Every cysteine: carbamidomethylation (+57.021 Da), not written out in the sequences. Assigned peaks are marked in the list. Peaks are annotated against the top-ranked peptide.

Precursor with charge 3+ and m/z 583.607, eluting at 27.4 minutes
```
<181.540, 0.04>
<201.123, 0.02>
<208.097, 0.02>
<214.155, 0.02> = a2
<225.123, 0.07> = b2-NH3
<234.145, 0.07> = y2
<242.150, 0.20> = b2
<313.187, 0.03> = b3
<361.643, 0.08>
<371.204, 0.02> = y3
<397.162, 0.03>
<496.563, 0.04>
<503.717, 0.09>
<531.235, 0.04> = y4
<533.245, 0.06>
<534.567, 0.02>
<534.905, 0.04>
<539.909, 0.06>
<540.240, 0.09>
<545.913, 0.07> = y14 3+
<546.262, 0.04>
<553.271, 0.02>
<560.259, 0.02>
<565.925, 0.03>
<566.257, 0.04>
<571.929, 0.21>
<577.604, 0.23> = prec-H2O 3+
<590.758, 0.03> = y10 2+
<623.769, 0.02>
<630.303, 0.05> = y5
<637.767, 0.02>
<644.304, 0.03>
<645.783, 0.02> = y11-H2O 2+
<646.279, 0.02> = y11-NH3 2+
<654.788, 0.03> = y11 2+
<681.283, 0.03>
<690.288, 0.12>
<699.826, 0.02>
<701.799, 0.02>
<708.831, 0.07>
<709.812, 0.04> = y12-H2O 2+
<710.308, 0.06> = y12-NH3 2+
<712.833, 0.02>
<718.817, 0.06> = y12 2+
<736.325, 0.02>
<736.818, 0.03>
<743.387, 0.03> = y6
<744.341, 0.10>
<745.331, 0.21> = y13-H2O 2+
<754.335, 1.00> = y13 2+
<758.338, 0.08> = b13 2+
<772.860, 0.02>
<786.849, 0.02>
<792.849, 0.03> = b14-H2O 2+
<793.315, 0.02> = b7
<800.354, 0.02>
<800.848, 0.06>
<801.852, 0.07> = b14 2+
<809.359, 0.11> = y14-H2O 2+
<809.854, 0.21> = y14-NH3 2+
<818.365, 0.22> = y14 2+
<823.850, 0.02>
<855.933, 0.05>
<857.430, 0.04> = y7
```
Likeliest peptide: LQAQQDAVNIVCHSK, carrying a calcium ion in place of two protons (+37.947 Da) at an undetermined site - 90%
Source protein: 26S proteasome non-ATPase regulatory subunit 4 (PSMD4, P55036) | Location: 26-40 | Organism: Homo sapiens

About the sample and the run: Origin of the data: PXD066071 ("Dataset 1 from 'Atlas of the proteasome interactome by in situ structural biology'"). Species: Homo sapiens. The sample: treatment: in situ SDA crosslinking with UV; fraction: SEC fraction 10. Protease for the digest: trypsin. Acquisition instrument: Orbitrap Eclipse.